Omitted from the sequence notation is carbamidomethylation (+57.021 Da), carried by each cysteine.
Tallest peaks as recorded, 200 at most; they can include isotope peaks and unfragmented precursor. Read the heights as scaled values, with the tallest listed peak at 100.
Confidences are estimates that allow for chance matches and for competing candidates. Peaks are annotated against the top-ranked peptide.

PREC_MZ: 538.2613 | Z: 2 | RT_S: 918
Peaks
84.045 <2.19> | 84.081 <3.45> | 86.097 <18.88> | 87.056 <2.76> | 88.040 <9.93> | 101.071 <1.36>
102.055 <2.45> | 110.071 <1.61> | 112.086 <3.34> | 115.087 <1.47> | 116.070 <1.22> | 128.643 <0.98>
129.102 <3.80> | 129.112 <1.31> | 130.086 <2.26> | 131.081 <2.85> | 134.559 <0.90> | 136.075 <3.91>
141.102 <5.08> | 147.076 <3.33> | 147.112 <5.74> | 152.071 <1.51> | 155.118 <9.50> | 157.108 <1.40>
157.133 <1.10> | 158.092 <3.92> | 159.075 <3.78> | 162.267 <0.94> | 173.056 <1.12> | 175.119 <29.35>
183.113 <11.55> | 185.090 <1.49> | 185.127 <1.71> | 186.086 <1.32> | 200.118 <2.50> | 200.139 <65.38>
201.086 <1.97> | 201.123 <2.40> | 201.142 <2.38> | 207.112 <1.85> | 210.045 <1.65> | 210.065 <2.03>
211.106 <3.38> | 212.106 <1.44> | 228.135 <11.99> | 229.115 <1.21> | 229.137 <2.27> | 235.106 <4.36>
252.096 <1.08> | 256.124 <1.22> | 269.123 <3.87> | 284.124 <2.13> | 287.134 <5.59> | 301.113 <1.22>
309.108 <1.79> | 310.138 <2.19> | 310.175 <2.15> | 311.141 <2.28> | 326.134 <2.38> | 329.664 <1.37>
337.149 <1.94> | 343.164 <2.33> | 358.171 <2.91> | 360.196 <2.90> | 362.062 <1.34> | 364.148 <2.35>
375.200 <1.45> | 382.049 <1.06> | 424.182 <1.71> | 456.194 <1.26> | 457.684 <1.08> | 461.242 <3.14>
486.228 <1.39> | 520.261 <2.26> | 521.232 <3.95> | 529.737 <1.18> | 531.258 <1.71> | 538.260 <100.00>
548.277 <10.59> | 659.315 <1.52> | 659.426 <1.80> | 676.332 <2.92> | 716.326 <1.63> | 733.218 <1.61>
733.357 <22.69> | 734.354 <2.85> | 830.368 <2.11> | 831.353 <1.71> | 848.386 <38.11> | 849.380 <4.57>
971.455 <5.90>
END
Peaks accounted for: [(538.260, "precursor²⁺"), (200.139, "a2"), (848.386, "y8"), (175.119, "y1"), (733.357, "y7"), (86.097, "imm. L/I"), (228.135, "b2"), (548.277, "y5"), (88.040, "imm. D"), (287.134, "internal TNA"), (158.092, "y1-NH3"), (269.123, "internal TNA-H2O"), (211.106, "b2-NH3"), (112.086, "imm. R-NH3"), (461.242, "y4"), (676.332, "y6"), (358.171, "y7-H2O²⁺"), (360.196, "y3"), (87.056, "a1"), (326.134, "b3-NH3"), (201.142, "a2 13C"), (343.164, "b3"), (229.137, "b2 13C"), (84.045, "imm. Q-NH3"), (830.368, "b8"), (531.258, "y5-NH3"), (831.353, "y8-NH3"), (716.326, "b7"), (659.315, "y6-NH3"), (157.108, "y1-H2O"), (329.664, "y6-H2O²⁺"), (101.071, "imm. Q"), (186.086, "internal GQ"), (301.113, "internal DGQ"), (529.737, "precursor-NH3²⁺"), (173.056, "internal DG")]
Possible identities: {"NIDGQSTNAR": "very high"}
Modifications: none
Elemental formula: C41H70N16O18
Calculated monoisotopic mass: 1074.5054 Da
Precursor mass error: +2.5 ppm
Share of listed intensity explained: 73%
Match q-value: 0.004
From protein: Secreted protein (CELE_Y37D8A.19, Q9XWU9)
Residues: 44-53
Organism: Caenorhabditis elegans
Order not shown by the fragments: N1-I2

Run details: Species in the dataset: Caenorhabditis elegans and Homo sapiens. Protease for the digest: trypsin. These are HCD spectra acquired on Q Exactive HF.